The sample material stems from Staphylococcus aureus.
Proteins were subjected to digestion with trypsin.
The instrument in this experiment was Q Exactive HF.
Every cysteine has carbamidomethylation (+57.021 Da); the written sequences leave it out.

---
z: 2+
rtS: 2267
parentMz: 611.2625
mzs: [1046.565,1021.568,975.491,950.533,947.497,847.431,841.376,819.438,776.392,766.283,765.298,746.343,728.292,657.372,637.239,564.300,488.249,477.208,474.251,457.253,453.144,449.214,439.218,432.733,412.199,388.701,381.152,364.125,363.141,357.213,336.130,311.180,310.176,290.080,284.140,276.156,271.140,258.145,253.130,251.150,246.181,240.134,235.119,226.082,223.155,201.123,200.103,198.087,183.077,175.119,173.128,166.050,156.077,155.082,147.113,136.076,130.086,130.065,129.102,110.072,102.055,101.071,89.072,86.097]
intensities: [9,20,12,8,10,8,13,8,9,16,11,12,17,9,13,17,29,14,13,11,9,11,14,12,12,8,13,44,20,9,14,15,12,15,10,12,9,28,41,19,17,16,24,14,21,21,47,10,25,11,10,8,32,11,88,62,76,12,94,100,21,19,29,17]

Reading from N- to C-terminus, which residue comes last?
K (lysine).

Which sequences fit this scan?
QDHLCEYEK (confidence 0.99)

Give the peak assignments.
{"y1": 147.113, "y2": 276.156, "y3": 439.218, "y5": 728.292, "y6": 841.376, "b3": 381.152, "y1-H2O": 129.102, "y1-NH3": 130.086, "y2-H2O": 258.145, "b2-H2O": 226.082, "b3-H2O": 363.141, "b3-NH3": 364.125, "b4-NH3": 477.208, "b5-NH3": 637.239, "b6-H2O": 765.298, "b6-NH3": 766.283, "a1": 101.071, "int(HL-CO)": 223.155, "int(HL)": 251.150, "int(CE)": 290.080, "int(CEY)": 453.144, "immonium L/I": 86.097, "immonium E": 102.055, "immonium H": 110.072, "immonium Y": 136.076}

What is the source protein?
Probable uridylyltransferase SAV2171 (SAV2171, Q99S95), residues 12 to 20.

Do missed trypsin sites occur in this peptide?
No, none.

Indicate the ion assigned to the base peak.
m/z 110.072 is due to immonium H, that is, the immonium ion of histidine.

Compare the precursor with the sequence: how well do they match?
Theoretical m/z = 611.2639, thus error = -2.2 ppm.